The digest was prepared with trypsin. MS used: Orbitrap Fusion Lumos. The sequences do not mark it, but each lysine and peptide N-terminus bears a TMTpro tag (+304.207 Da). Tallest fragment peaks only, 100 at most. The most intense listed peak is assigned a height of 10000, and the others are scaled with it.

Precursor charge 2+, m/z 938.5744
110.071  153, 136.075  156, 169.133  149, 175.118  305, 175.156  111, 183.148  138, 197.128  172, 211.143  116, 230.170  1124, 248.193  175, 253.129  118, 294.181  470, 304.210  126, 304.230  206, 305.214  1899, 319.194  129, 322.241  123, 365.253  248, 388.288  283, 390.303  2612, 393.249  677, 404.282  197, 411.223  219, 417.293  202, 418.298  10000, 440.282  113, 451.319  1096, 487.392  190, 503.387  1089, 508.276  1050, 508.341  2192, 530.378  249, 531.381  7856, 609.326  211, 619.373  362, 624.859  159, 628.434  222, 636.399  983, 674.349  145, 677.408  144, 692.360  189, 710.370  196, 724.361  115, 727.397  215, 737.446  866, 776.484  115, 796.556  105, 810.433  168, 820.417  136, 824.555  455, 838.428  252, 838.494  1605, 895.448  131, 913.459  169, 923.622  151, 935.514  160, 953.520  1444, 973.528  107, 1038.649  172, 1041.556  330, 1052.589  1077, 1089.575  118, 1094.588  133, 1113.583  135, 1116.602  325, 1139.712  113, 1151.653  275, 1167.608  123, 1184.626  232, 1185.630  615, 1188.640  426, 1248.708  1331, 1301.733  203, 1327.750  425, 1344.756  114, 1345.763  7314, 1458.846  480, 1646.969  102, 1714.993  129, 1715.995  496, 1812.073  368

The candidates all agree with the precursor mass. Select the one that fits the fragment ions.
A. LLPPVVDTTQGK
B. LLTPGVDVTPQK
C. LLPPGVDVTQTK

A.

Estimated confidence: confident, 99%
Fragment matches:
  169.133 internal PV-CO
  183.148 internal LP-CO
  197.128 internal PV
  211.143 internal LP
  294.181 internal PPV
  305.214 whole tag
  390.303 a(1)
  393.249 internal PPVV
  411.223 internal PVVD
  418.298 b(1)
  451.319 y(1)
  503.387 a(2)
  508.276 internal PPVVD
  508.341 y(2)
  531.381 b(2)
  609.326 internal PPVVDT
  619.373 y(3)-NH3
  624.859 y(9) 2+
  628.434 b(3)
  636.399 y(3)
  737.446 y(4)
  796.556 a(5)
  824.555 b(5)
  838.494 y(5)
  923.622 b(6)
  935.514 y(6)-H2O
  953.520 y(6)
  1038.649 b(7)
  1052.589 y(7)
  1151.653 y(8)
  1248.708 y(9)
  1327.750 y(10)-H2O
  1345.763 y(10)
  1458.846 y(11)